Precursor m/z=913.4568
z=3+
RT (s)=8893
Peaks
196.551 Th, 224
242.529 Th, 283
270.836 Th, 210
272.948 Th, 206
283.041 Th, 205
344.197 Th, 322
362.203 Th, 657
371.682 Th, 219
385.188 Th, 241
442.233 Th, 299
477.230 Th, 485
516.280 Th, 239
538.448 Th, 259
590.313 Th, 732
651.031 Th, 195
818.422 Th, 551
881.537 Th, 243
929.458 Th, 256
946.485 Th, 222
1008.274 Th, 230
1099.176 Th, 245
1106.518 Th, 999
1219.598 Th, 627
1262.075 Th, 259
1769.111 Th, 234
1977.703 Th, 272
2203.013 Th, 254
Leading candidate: FTITAADLTADSLAQLC[Carbamidomethyl]QEVLDGSAK [very likely, 90%]
Bond coverage: 7 of 25; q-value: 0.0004; Protein match: Protein disulfide-isomerase (LOC115582785, A0A671XCS0); Measured neutral mass: 2737.349 Da; Order not fixed by the main ion series: F1-I3, T4-Q15, E19-V20, D22-K26
Ion assignments: 344.197 -> b3-H2O, 362.203 -> b3, 477.230 -> y5, 516.280 -> b5-H2O, 590.313 -> y6, 818.422 -> y8, 929.458 -> y9-NH3, 946.485 -> y9, 1106.518 -> y10, 1219.598 -> y11

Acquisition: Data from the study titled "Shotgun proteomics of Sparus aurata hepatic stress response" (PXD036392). The sample is from Sparus aurata. Peptides were generated by digestion with trypsin. Instrument for these spectra: Q Exactive.